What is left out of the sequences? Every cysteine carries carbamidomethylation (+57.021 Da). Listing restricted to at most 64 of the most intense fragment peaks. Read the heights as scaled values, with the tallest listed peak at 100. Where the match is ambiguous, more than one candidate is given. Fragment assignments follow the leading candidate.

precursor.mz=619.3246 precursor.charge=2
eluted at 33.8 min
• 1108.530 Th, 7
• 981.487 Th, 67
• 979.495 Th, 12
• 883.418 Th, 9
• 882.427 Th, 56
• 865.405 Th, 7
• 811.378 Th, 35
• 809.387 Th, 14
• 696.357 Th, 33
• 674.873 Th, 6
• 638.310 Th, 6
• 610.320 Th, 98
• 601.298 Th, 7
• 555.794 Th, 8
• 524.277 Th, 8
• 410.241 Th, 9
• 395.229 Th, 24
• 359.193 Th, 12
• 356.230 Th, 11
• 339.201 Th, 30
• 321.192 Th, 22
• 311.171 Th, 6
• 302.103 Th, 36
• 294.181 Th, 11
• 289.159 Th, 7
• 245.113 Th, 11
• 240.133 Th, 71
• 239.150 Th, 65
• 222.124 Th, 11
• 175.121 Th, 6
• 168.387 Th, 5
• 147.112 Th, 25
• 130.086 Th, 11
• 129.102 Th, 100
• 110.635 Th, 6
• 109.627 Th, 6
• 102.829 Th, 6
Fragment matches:
ion	m/z
y1	147.112
y2	294.181
y3	395.229
y4	524.277
y6	696.357
y7	811.378
y8	882.427
y9	981.487
b3	356.230
y1-H2O	129.102
y1-NH3	130.086
y8-NH3	865.405
b2-H2O	239.150
b2-NH3	240.133
b3-NH3	339.201
b4-NH3	410.241
p-H2O²⁺	610.320
Suggested sequence: QKVADTAETFK (prob. 0.99)
Mods: none | Calculated monoisotopic mass: 1236.6350 Da | Cleavages seen: 8 of 10 | Protein: YtxH domain-containing protein (BSQ49_08330, A0A3S6QQA0) | Species: Liquorilactobacillus hordei | Measured neutral mass: 1236.635 Da

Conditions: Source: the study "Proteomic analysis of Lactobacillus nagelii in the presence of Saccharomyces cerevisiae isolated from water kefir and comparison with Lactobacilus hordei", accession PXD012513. Recorded for this sample: organism: Liquorilactobacillus hordei; strain: TMW 1.1822; material: whole culture cells; treatment: none (single culture); time: 10 hour; medium: water kefir medium. The proteins had been digested by trypsin. Tandem mass spectra were obtained on Q Exactive HF by means of HCD fragmentation.